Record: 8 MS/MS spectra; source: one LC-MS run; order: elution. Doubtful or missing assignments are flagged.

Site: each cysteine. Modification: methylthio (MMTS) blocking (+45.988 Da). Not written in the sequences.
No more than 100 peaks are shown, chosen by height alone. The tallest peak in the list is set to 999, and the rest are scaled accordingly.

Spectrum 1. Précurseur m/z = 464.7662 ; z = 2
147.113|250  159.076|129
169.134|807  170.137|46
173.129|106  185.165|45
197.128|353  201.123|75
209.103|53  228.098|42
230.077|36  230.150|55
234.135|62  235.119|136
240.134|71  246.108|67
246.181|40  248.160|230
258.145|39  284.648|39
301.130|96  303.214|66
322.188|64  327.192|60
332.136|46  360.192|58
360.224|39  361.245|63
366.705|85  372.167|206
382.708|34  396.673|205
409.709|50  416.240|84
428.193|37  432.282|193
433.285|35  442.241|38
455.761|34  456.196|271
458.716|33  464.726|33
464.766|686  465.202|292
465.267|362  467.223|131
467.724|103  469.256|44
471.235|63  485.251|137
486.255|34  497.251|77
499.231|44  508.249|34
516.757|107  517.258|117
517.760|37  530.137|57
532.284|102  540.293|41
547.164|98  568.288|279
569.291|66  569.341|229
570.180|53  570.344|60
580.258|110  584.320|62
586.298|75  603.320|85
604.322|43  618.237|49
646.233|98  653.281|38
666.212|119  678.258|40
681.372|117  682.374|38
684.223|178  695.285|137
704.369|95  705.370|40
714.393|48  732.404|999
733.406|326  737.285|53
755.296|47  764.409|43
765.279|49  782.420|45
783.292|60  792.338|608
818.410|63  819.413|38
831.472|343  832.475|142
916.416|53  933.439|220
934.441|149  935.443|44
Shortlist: {"PVYHAITK": "almost certain, 99%"}
Cleavages seen: 7 of 7
Order not shown by the fragments: none
Ion assignments: 147.113: y1, 169.134: a2, 170.137: a2 isotope, 197.128: b2, 209.103: int HA, 230.150: y2-H2O, 248.160: y2, 284.648: b5 2+, 301.130: int YH, 322.188: int HAI, 360.192: b3, 361.245: y3, 366.705: y6 2+, 372.167: int YHA, 382.708: b7-H2O 2+, 416.240: y7 2+, 432.282: y4, 433.285: y4 isotope, 455.761: precursor-H2O 2+, 464.766: precursor 2+, 465.267: precursor 2+ isotope, 469.256: a4, 471.235: int VYHA, 485.251: int YHAI, 486.255: int YHAI isotope, 497.251: b4, 540.293: a5, 568.288: b5, 569.291: b5 isotope, 569.341: y5, 570.344: y5 isotope, 681.372: b6, 682.374: b6 isotope, 714.393: y6-H2O, 732.404: y6, 733.406: y6 isotope, 764.409: b7-H2O, 782.420: b7, 831.472: y7, 832.475: y7 isotope

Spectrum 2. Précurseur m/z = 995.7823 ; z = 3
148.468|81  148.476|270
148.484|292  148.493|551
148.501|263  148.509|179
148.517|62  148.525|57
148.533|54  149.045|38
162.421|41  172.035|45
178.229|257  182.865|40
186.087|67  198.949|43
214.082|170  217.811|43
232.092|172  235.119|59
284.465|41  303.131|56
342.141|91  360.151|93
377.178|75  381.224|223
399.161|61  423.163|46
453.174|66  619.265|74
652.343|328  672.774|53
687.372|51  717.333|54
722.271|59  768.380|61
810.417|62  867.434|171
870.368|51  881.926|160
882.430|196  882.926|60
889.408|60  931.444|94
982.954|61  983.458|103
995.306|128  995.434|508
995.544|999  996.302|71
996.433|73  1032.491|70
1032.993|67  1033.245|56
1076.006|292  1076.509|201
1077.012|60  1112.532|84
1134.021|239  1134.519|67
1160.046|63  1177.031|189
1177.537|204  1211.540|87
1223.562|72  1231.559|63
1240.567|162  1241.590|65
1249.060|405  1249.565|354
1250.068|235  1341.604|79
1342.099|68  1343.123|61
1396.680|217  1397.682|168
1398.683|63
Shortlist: {"SSGAGQGSSN[+0.9840]SVSDTGAHGVQGSSAGTPSSPHK picked at isotope +1": "highly likely, 90%"}
Cleavages seen: 14 of 32
Order not shown by the fragments: S1-G3, G7-S8, S9-N10, S13-D14, T15-H18, G19-Q21, G22-A25, G26-T27, P28-S30, P31-K33
Ion assignments: 186.087: int GQ, 214.082: b3-H2O, 232.092: b3, 235.119: int PH, 303.131: b4, 342.141: b5-H2O, 360.151: b5, 381.224: y3, 652.343: y6, 810.417: y8, 881.926: y19 2+, 882.430: y19 2+ isotope, 882.926: y19 2+ 2nd isotope, 982.954: y21 2+, 983.458: y21 2+ isotope, 1032.491: y22 2+, 1032.993: y22 2+ isotope, 1076.006: y23 2+, 1076.509: y23 2+ isotope, 1077.012: y23 2+ 2nd isotope, 1112.532: y12, 1177.031: y25 2+, 1177.537: y25 2+ isotope, 1211.540: y26-H2O 2+, 1223.562: y13-NH3, 1249.060: y27 2+, 1249.565: y27 2+ isotope, 1250.068: y27 2+ 2nd isotope, 1341.604: y29 2+, 1342.099: y29 2+ isotope, 1396.680: y15, 1397.682: y15 isotope, 1398.683: y15 2nd isotope

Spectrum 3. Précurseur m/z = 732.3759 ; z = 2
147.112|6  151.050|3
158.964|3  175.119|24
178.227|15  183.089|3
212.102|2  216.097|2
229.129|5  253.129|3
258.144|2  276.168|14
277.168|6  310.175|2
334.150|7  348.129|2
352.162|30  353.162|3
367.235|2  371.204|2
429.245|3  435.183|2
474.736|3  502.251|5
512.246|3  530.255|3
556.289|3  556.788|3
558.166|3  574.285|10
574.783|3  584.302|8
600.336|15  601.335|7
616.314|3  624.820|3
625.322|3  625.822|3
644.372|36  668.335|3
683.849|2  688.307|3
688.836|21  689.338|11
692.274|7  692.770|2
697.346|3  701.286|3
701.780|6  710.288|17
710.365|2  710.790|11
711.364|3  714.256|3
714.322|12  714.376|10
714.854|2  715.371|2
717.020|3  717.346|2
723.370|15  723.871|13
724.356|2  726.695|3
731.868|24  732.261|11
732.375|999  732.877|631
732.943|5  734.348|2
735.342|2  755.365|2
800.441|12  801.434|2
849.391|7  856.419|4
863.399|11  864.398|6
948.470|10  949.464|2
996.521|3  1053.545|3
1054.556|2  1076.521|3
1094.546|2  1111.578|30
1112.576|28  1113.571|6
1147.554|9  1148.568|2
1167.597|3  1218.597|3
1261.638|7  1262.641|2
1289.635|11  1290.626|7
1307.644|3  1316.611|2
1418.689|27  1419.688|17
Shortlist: {"DVHPNTAQPNLEK picked at isotope +1": "highly likely, 90%"}
Cleavages seen: 5 of 12
Order not shown by the fragments: D1-V2, P4-A7, P9-E12
Ion assignments: 147.112: y1, 258.144: y2-H2O, 334.150: b3-H2O, 352.162: b3, 353.162: b3 isotope, 512.246: int PNTAQ, 556.289: y10 2+, 556.788: y10 2+ isotope, 600.336: y5, 601.335: y5 isotope, 616.314: y11-NH3 2+, 624.820: y11 2+, 625.322: y11 2+ isotope, 625.822: y11 2+ 2nd isotope, 711.364: y6-NH3, 731.868: precursor 2+, 732.375: precursor 2+ isotope, 732.877: precursor 2+ 2nd isotope, 735.342: b7, 863.399: b8, 864.398: b8 isotope, 996.521: y9-H2O, 1094.546: y10-NH3, 1111.578: y10, 1112.576: y10 isotope, 1113.571: y10 2nd isotope, 1316.611: b12

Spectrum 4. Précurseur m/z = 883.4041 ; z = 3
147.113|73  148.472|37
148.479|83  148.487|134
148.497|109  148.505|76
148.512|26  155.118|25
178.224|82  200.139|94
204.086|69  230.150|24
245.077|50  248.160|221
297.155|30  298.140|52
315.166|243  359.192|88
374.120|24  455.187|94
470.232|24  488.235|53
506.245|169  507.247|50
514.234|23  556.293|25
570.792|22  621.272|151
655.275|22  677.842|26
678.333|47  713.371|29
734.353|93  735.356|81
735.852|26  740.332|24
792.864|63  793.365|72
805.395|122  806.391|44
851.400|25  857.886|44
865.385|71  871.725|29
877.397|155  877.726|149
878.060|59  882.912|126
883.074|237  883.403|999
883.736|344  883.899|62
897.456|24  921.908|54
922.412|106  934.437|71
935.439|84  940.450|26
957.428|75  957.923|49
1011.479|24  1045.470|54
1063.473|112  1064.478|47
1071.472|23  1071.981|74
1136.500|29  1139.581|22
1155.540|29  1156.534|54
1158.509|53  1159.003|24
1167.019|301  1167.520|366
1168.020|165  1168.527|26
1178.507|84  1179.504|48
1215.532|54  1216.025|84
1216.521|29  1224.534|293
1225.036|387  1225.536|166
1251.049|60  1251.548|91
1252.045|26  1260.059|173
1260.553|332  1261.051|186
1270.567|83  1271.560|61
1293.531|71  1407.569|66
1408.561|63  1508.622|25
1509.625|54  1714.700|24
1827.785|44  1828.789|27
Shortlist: {"KAN[+0.9840]GNARPETVTNDDEEALDEETK picked at isotope +1": "highly likely, 90%"}
Cleavages seen: 17 of 23
Order not shown by the fragments: G4-R7, P8-E9, T10-V11
Ion assignments: 147.113: y1, 200.139: b2, 230.150: y2-H2O, 245.077: int DE, 248.160: y2, 297.155: b3-H2O, 298.140: b3-NH3, 315.166: b3, 359.192: y3-H2O, 374.120: int DEE, 470.232: b9 2+, 488.235: y4-H2O, 506.245: y4, 507.247: y4 isotope, 621.272: y5, 677.842: b13 2+, 713.371: b7, 734.353: y6, 735.356: y6 isotope, 792.864: b15 2+, 793.365: b15 2+ isotope, 805.395: y7, 877.397: precursor-NH3 3+, 877.726: precursor-NH3 3+ isotope, 878.060: precursor-NH3 3+ 2nd isotope, 883.074: precursor 3+, 883.403: precursor 3+ isotope, 883.736: precursor 3+ 2nd isotope, 921.908: b17 2+, 922.412: b17 2+ isotope, 934.437: y8, 935.439: y8 isotope, 957.428: b18 2+, 957.923: b18 2+ isotope, 1045.470: y9-H2O, 1063.473: y9, 1064.478: y9 isotope, 1139.581: b11, 1158.509: y21-NH3 2+, 1159.003: y21-NH3 2+ isotope, 1167.019: y21 2+, 1167.520: y21 2+ isotope, 1168.020: y21 2+ 2nd isotope, 1168.527: y21 2+ 3rd isotope, 1178.507: y10, 1179.504: y10 isotope, 1215.532: y22-H2O 2+, 1216.025: y22-H2O 2+ isotope, 1216.521: y22-H2O 2+ 2nd isotope, 1224.534: y22 2+, 1225.036: y22 2+ isotope, 1225.536: y22 2+ 2nd isotope, 1251.049: b23 2+, 1251.548: b23 2+ isotope, 1252.045: b23 2+ 2nd isotope, 1260.059: y23 2+, 1260.553: y23 2+ isotope, 1261.051: y23 2+ 2nd isotope, 1293.531: y11, 1407.569: y12, 1408.561: y12 isotope, 1508.622: y13, 1509.625: y13 isotope

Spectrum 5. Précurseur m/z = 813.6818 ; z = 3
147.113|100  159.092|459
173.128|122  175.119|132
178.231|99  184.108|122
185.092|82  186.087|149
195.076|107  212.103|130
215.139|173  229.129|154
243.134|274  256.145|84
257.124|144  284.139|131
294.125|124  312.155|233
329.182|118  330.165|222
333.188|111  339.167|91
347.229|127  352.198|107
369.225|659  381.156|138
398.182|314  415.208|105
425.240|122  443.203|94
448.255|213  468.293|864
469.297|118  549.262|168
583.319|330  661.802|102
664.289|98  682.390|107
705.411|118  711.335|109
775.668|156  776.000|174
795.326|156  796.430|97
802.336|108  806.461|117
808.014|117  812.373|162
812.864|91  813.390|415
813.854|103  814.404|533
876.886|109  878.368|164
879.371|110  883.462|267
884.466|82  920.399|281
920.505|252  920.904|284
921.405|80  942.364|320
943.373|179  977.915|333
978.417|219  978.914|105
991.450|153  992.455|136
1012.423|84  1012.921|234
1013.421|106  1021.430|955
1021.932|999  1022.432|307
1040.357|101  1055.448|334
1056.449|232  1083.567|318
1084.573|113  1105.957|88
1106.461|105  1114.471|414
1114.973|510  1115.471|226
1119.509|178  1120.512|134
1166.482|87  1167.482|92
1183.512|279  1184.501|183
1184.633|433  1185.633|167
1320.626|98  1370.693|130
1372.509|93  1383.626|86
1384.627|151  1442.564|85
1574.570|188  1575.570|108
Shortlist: {"NPWSDSESDVSSNESNVDVPPR + a sodium ion in place of a proton (+21.982 Da) (site open)": "highly likely, 90%"}
Ion assignments: 159.092: imm(W), 175.119: y1, 184.108: a2, 195.076: b2-NH3, 212.103: b2, 256.145: int PW-CO, 284.139: int PW, 312.155: int DVP, 333.188: y6-NH3 2+, 352.198: y3-NH3, 369.225: y3, 381.156: b3-NH3, 398.182: b3, 468.293: y4, 469.297: y4 isotope, 583.319: y5, 682.390: y6, 775.668: y21 3+, 776.000: y21 3+ isotope, 796.430: y7, 808.014: precursor-NH3 3+, 876.886: y16 2+, 883.462: y8, 884.466: y8 isotope, 920.399: y17 2+, 920.904: y17 2+ isotope, 921.405: y17 2+ 2nd isotope, 977.915: y18 2+, 978.417: y18 2+ isotope, 978.914: y18 2+ 2nd isotope, 1012.423: y19-H2O 2+, 1012.921: y19-NH3 2+, 1013.421: y19-NH3 2+ isotope, 1021.430: y19 2+, 1021.932: y19 2+ isotope, 1022.432: y19 2+ 2nd isotope, 1040.357: b9, 1105.957: y20-NH3 2+, 1106.461: y20-NH3 2+ isotope, 1114.471: y20 2+, 1114.973: y20 2+ isotope, 1115.471: y20 2+ 2nd isotope

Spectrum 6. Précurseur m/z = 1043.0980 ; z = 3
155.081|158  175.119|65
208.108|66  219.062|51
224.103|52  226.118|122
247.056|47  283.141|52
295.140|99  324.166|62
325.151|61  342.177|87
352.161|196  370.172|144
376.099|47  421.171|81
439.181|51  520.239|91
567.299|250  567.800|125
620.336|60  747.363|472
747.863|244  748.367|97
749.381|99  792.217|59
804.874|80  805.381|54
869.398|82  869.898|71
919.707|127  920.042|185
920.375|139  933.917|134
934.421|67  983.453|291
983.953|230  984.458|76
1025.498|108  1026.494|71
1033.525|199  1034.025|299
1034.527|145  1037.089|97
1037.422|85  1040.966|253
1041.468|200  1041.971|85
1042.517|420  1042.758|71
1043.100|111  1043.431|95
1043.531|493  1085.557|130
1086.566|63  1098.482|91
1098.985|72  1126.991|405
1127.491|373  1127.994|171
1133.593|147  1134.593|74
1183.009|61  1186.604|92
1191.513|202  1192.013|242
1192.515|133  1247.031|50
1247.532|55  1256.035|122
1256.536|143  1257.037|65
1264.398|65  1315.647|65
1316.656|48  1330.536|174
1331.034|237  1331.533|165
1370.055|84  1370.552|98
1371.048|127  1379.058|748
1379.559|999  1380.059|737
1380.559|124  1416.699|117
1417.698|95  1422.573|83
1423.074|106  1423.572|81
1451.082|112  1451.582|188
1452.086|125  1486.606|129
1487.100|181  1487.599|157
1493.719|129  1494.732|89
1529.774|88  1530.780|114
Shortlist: {"GPAGSPCEEGDDVEEDGTSDLRDEASSVTR picked at isotope +1": "almost certain, 99%"}
Cleavages seen: 19 of 29
Order not shown by the fragments: G1-P2, G17-D20, L21-D23, A25-T29
Ion assignments: 155.081: b2, 175.119: y1, 208.108: b3-H2O, 219.062: int PC-CO, 226.118: b3, 247.056: int PC, 283.141: b4, 342.177: a5, 352.161: b5-H2O, 370.172: b5, 376.099: int PCE, 567.299: y10 2+, 567.800: y10 2+ isotope, 620.336: y6, 747.363: y14 2+, 747.863: y14 2+ isotope, 748.367: y14 2+ 2nd isotope, 749.381: y7, 804.874: y15 2+, 805.381: y15 2+ isotope, 869.398: y16 2+, 869.898: y16 2+ isotope, 933.917: y17 2+, 934.421: y17 2+ isotope, 983.453: y18 2+, 983.953: y18 2+ isotope, 984.458: y18 2+ 2nd isotope, 1037.089: precursor-NH3 3+, 1037.422: precursor-NH3 3+ isotope, 1040.966: y19 2+, 1041.468: y19 2+ isotope, 1041.971: y19 2+ 2nd isotope, 1042.758: precursor 3+, 1043.100: precursor 3+ isotope, 1043.431: precursor 3+ 2nd isotope, 1098.482: y20 2+, 1098.985: y20 2+ isotope, 1126.991: y21 2+, 1127.491: y21 2+ isotope, 1127.994: y21 2+ 2nd isotope, 1133.593: y10, 1134.593: y10 isotope, 1183.009: y22-NH3 2+, 1191.513: y22 2+, 1192.013: y22 2+ isotope, 1192.515: y22 2+ 2nd isotope, 1247.031: y23-H2O 2+, 1247.532: y23-H2O 2+ isotope, 1256.035: y23 2+, 1256.536: y23 2+ isotope, 1257.037: y23 2+ 2nd isotope, 1330.536: y24 2+, 1331.034: y24 2+ isotope, 1331.533: y24 2+ 2nd isotope, 1370.055: y25-H2O 2+, 1370.552: y25-H2O 2+ isotope, 1371.048: y25-H2O 2+ 2nd isotope, 1379.058: y25 2+, 1379.559: y25 2+ isotope, 1380.059: y25 2+ 2nd isotope, 1380.559: y25 2+ 3rd isotope, 1422.573: y26 2+, 1423.074: y26 2+ isotope, 1423.572: y26 2+ 2nd isotope, 1451.082: y27 2+, 1451.582: y27 2+ isotope, 1452.086: y27 2+ 2nd isotope, 1486.606: y28 2+, 1487.100: y28 2+ isotope, 1487.599: y28 2+ 2nd isotope, 1493.719: y14, 1494.732: y14 isotope

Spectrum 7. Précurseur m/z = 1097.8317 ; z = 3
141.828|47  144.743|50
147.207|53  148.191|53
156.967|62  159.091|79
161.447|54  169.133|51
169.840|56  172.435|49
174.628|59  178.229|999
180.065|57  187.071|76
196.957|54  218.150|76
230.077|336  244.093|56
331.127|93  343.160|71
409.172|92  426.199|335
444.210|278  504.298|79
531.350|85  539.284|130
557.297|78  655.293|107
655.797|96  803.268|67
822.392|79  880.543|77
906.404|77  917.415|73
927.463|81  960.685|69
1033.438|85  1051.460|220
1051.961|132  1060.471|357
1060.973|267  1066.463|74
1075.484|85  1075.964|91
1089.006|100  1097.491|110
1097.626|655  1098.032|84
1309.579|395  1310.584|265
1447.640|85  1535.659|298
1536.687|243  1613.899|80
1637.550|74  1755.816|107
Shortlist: {"TNDGGLAAGSPAMHVASFAPEPCTDNSDSLIAK picked at isotope +1": "about even, 60%"}
Ion assignments: 218.150: y2, 331.127: b3, 531.350: y5, 655.293: y12 2+, 655.797: y12 2+ isotope, 1097.491: precursor 3+, 1309.579: y12, 1310.584: y12 isotope, 1755.816: b19

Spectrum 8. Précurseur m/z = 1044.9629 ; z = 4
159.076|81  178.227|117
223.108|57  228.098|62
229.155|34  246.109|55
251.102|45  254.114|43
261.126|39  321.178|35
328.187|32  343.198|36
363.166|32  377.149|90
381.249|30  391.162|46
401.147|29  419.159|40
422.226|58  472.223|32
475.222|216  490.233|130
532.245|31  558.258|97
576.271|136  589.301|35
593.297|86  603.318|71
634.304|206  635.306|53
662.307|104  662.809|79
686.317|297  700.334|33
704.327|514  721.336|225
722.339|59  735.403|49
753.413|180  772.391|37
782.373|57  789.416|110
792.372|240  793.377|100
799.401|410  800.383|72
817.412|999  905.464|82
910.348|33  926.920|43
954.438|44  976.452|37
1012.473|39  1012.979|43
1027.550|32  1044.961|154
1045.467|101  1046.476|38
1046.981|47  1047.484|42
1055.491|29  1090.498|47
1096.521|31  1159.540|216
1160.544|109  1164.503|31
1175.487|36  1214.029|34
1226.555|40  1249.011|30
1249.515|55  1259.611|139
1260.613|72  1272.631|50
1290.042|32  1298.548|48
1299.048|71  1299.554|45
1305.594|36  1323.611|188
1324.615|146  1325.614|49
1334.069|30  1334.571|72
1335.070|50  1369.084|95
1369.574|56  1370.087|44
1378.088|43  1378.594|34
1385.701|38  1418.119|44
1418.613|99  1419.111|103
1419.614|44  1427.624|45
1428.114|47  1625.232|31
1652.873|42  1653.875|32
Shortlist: {"SASYCSPSVPVHFNIQQDCGHFVASVPSSM[+15.9949]LASPDTSSK picked at isotope +1": "highly likely, 90%"}
Cleavages seen: 14 of 38
Order not shown by the fragments: S1-A2, Y4-H21, S25-V26, S28-M30, P34-D35, S37-K39
Ion assignments: 159.076: b2, 228.098: b3-H2O, 246.109: b3, 321.178: y3, 391.162: b4-H2O, 419.159: int PSSM[+15.9949], 422.226: y4, 532.245: int PSSM[+15.9949]L, 634.304: y6, 635.306: y6 isotope, 662.307: y13 2+, 662.809: y13 2+ isotope, 721.336: y7, 722.339: y7 isotope, 782.373: y16-NH3 2+, 792.372: y8, 793.377: y8 isotope, 905.464: y9, 910.348: b9-H2O, 1175.487: b21 2+, 1226.555: y12, 1249.011: b22 2+, 1249.515: b22 2+ isotope, 1259.611: y13-CH4SO, 1260.613: y13-CH4SO isotope, 1290.042: b23-NH3 2+, 1298.548: b23 2+, 1299.048: b23 2+ isotope, 1299.554: b23 2+ 2nd isotope, 1305.594: y13-H2O, 1323.611: y13, 1324.615: y13 isotope, 1325.614: y13 2nd isotope, 1334.069: b24 2+, 1334.571: b24 2+ isotope, 1335.070: b24 2+ 2nd isotope, 1369.084: b25-NH3 2+, 1369.574: b25-NH3 2+ isotope, 1370.087: b25-NH3 2+ 2nd isotope, 1418.119: b26-H2O 2+, 1418.613: b26-NH3 2+, 1419.111: b26-NH3 2+ isotope, 1419.614: b26-NH3 2+ 2nd isotope

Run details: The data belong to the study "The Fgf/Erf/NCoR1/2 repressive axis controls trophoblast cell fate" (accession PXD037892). The sample was sourced from Mus musculus. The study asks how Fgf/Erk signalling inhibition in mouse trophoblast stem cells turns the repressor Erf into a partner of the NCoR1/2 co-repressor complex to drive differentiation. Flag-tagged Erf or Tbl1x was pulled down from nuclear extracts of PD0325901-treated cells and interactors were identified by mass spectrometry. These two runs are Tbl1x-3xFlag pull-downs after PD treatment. Conditions of this sample: strain: TSGFP trophoblast stem cell line; material: trophoblast stem cells; genotype: Tbl1x-3xFlag overexpression; treatment: PD0325901; dose: 3 µM; extract: anti-FLAG co-immunoprecipitation of nuclear extract, on-bead digest; method: Orbitrap Fusion Lumos. Digest: trypsin. Ion dissociation was performed by HCD.